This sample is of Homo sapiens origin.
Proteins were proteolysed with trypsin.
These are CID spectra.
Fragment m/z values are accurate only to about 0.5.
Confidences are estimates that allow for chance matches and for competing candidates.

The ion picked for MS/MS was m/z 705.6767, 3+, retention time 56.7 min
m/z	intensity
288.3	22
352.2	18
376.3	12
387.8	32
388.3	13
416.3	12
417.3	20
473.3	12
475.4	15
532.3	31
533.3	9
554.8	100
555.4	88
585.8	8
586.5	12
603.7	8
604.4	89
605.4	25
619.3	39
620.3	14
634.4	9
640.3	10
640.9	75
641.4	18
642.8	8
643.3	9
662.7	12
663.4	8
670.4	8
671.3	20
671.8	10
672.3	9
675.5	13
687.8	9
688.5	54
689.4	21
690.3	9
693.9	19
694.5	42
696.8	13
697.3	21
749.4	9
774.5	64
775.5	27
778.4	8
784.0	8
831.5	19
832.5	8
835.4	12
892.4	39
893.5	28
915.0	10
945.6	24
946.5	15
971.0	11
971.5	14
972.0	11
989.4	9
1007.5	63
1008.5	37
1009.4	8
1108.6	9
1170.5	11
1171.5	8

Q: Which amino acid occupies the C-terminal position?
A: R = arginine.

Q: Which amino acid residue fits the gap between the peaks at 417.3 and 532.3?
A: Spacing 115.0 -> aspartate (D), residue mass 115.0.

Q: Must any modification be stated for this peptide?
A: Modified: yes (a TMTpro tag on the N-terminus).

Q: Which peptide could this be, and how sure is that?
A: (tmtpro)-AVEVAGNYDGESSDELR
P(correct): 99%

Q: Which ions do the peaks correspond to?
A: 288.3 is y2, 417.3 is y3, 532.3 is y4, 619.3 is y5, 835.4 is y7, 892.4 is y8, 1007.5 is y9, 1170.5 is y10, 585.8 is y10++, 642.8 is y11++, 671.3 is y12++, 376.3 is b1, 475.4 is b2, 604.4 is b3, 774.5 is b5, 387.8 is b5++, 831.5 is b6, 945.6 is b7, 1108.6 is b8, 554.8 is b8++, 640.9 is b10++, 971.0 is b16++, 675.5 is a4, 533.3 is y4 isotope, 605.4 is b3 isotope, 620.3 is y5 isotope, 775.5 is b5 isotope, 832.5 is b6 isotope, 893.5 is y8 isotope, 946.5 is b7 isotope, 1008.5 is y9 isotope, 1171.5 is y10 isotope

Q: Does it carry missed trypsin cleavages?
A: No missed cleavages.